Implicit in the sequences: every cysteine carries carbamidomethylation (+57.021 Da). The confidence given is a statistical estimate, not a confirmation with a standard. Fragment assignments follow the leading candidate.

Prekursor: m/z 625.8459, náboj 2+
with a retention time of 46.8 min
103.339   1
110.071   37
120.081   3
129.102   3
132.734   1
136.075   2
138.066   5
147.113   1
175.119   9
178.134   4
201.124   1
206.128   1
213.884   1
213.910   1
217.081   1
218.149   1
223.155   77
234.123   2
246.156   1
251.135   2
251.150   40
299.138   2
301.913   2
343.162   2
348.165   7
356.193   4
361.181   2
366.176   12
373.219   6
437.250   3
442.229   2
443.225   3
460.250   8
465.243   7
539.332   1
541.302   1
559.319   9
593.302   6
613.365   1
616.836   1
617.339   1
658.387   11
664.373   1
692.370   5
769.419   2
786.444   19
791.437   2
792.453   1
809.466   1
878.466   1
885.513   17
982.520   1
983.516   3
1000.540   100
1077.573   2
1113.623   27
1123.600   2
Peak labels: 110.071 immonium H, 175.119 y1, 223.155 a2, 251.150 b2, 343.162 int DVQ, 348.165 b3-H2O, 356.193 y3-NH3, 366.176 b3, 373.219 y3, 437.250 a4, 442.229 int DVQV, 443.225 y4-NH3, 460.250 y4, 465.243 b4, 541.302 y5-H2O, 559.319 y5, 593.302 b5, 616.836 parent-H2O^2+, 617.339 parent-H2O^2+ 13C, 658.387 y6, 664.373 a6, 692.370 b6, 769.419 y7-NH3, 786.444 y7, 791.437 b7, 878.466 b8, 885.513 y8, 982.520 y9-H2O, 983.516 y9-NH3, 1000.540 y9, 1113.623 y10
Sequence: HIDVQVVSPTR
Est. probability: 0.99
Mods: none
Formula: C54H91N17O17
Cleavages seen: 9 of 10
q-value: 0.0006
Precursor neutral mass: 1249.677 Da
Residues whose order the peaks leave open: P9-T10

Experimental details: The peptides result from digestion with trypsin. Instrument: Q Exactive HF.